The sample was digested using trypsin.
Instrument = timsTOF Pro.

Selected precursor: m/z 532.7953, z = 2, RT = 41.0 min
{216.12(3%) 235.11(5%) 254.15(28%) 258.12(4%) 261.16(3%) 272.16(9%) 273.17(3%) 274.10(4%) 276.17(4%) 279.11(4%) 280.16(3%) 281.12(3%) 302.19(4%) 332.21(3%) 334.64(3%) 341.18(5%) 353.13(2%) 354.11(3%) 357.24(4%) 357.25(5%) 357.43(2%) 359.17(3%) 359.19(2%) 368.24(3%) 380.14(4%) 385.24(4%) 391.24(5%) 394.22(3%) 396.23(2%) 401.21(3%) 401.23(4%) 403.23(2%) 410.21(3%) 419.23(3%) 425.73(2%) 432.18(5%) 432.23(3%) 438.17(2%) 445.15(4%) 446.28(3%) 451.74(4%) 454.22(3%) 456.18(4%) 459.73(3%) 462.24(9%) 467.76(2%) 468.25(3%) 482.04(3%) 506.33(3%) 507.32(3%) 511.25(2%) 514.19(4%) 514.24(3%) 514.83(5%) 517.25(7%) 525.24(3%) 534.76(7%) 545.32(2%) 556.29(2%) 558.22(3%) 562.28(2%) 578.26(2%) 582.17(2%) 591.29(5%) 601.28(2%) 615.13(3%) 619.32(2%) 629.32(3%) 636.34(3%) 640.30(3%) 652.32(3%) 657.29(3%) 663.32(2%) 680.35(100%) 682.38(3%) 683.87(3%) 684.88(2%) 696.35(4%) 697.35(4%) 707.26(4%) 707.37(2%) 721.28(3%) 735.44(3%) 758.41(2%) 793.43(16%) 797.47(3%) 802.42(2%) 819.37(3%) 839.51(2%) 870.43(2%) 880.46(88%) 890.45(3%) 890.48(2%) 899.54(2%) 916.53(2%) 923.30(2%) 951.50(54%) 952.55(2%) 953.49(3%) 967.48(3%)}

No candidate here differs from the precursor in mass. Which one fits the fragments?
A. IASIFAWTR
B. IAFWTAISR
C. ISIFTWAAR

IASIFAWTR, listed as A.

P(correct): 99%
Labelled peaks:
276.17  y2
462.24  y3
680.35  y5
793.43  y6
880.46  y7
951.50  y8
272.16  b3
385.24  b4
890.48  b8
663.32  y5-NH3
261.16  int IF
359.17  int AWT